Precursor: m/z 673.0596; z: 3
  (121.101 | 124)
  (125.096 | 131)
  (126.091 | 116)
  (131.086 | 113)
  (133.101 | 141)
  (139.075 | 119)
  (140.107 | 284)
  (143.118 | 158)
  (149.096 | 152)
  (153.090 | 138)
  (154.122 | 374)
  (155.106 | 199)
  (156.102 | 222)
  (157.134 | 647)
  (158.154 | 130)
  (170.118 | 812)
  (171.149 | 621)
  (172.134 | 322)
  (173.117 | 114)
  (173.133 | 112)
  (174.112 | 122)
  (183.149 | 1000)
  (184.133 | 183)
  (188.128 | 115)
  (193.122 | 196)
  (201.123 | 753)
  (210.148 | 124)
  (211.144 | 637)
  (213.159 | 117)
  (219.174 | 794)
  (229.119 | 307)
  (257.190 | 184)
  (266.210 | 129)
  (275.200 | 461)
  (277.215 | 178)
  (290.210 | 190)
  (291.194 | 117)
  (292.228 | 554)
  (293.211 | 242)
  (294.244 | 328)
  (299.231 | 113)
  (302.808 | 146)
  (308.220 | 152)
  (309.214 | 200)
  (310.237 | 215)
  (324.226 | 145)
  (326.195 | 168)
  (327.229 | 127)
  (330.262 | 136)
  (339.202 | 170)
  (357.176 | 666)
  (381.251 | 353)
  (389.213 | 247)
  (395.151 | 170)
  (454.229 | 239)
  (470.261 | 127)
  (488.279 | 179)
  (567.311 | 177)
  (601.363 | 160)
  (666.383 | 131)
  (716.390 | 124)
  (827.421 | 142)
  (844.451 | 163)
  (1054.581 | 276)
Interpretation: DLQIPIIGIPIQDLVNQK, confident
Chemical formula: C92H157N23O27
Calculated mass: 2016.1619 Da
Error: -2.5 ppm
Backbone bonds with an ion: 10 of 17
Protein: Hydrophobin (AFUB_057130, B0Y4B1)
Location: 109-126
Specificity: one end was not made by the enzyme
Annotation:
mz,ion
201.123,a2
229.119,b2
324.226,IPI internal
339.202,QIP internal
357.176,b3
381.251,PIIG internal
389.213,y3
454.229,PIQD internal
470.261,b4
488.279,y4
567.311,b5
601.363,y5
666.383,PIQDLV internal
716.390,y6
827.421,y7-NH3
844.451,y7
1054.581,y9

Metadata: Recorded for this sample: material: conidial surface peptides (trypsin shaving); medium: potato dextrose agar. The peptides result from digestion with trypsin. Mass spectrometer: Q Exactive HF.